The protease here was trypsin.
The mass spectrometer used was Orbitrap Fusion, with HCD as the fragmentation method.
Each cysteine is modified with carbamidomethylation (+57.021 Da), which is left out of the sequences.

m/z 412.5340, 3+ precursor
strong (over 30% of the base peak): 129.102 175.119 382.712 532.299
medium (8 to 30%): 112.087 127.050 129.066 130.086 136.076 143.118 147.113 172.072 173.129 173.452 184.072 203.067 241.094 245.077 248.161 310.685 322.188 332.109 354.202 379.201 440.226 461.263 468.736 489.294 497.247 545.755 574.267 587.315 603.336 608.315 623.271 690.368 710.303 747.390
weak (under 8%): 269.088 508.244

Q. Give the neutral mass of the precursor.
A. With 1.00728 as the proton mass, (m/z − 1.00728) × 3 = 1234.580 Da.

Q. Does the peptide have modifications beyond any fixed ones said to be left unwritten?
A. No, none.

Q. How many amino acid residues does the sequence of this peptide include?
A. The peptide has 13 residues.

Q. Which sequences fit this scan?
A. AGNGGDGSAAFRR 99%

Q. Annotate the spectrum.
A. y1 at 175.12, y5(2+) at 310.69, y6(2+) at 354.20, y7(2+) at 382.71, y8(2+) at 440.23, y9(2+) at 468.74, y10(2+) at 497.25, b2 at 129.07, y3-17 at 461.26, y4-17 at 532.30, y5-17 at 603.34, y6-17 at 690.37, y7-17 at 747.39, y11-17(2+) at 545.76, y12-17(2+) at 574.27, internal GN at 172.07, imm. R-17 at 112.09

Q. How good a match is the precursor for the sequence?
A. Error in ppm: -0.1 (calculated m/z 412.5340).

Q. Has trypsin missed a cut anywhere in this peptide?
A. 1, after R12.